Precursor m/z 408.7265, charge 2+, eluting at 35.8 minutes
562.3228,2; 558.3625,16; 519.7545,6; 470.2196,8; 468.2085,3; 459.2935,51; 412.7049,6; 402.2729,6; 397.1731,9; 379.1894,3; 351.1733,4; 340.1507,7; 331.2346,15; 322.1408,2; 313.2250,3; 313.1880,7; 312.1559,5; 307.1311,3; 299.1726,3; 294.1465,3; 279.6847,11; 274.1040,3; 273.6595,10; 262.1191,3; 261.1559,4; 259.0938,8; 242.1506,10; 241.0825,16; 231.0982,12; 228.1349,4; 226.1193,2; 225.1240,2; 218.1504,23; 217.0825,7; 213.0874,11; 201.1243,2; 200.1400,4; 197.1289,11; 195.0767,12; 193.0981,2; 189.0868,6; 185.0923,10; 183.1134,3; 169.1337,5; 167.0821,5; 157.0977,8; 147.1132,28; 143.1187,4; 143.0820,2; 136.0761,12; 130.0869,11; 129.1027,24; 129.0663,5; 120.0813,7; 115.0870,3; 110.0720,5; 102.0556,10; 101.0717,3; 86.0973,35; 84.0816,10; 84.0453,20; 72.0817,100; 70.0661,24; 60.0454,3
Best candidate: EEVGALAK
Match confidence: 0.99
Chemical formula: C35H61N9O13 | Precursor mass error: -0.5 ppm | Bonds covered: 6 of 7 | Precursor neutral mass: 815.438 Da | Stretches of unproven order: none
Interpreted peaks: 147.1132 -> y1, 218.1504 -> y2, 331.2346 -> y3, 402.2729 -> y4, 459.2935 -> y5, 558.3625 -> y6, 279.6847 -> y6++, 259.0938 -> b2, 129.1027 -> y1-H2O, 130.0869 -> y1-NH3, 200.1400 -> y2-H2O, 201.1243 -> y2-NH3, 313.2250 -> y3-H2O, 241.0825 -> b2-H2O, 340.1507 -> b3-H2O, 397.1731 -> b4-H2O, 468.2085 -> b5-H2O, 102.0556 -> a1, 231.0982 -> a2, 101.0717 -> int GA-CO, 129.0663 -> int GA, 157.0977 -> int VG, 228.1349 -> int VGA, 242.1506 -> int GAL, 313.1880 -> int GALA, 72.0817 -> imm. V, 84.0453 -> imm. E-H2O, 84.0816 -> imm. K-NH3, 86.0973 -> imm. L/I

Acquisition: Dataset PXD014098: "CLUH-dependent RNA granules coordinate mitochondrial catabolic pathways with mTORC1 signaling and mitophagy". Derived from Mus musculus. Sample conditions: material: primary hepatocytes; genotype: liver-specific Cluh knockout. Digestion protease: trypsin. The spectra come from Q Exactive, and fragmentation was by HCD.